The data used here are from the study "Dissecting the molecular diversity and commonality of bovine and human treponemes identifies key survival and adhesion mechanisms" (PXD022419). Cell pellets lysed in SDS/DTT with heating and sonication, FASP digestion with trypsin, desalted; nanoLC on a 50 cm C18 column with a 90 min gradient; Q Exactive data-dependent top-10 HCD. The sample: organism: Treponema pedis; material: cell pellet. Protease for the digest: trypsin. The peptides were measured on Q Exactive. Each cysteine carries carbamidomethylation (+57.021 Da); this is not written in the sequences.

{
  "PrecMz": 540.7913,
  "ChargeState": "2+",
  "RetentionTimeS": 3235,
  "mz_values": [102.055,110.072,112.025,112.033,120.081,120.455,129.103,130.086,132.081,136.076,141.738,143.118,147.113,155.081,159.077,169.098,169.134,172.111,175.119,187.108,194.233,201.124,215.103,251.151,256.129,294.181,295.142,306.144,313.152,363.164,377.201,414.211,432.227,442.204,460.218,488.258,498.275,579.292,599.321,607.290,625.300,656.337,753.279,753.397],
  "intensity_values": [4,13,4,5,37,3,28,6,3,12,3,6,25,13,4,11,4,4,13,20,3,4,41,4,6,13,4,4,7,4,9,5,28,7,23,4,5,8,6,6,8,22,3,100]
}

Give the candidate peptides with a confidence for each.
VDIPGTGFFK (confident, 99%)

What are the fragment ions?
147.113 (y1), 294.181 (y2), 498.275 (y4), 599.321 (y5), 656.337 (y6), 753.397 (y7), 377.201 (y7 2+), 215.103 (b2), 129.103 (y1-H2O), 130.086 (y1-NH3), 187.108 (a2), 155.081 (internal PG), 159.077 (internal GT), 256.129 (internal PGT), 295.142 (internal FF), 306.144 (internal TGF), 313.152 (internal PGTG), 363.164 (internal GTGF), 460.218 (internal PGTGF), 607.290 (internal PGTGFF), 120.081 (Imm-F)

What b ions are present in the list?
b2.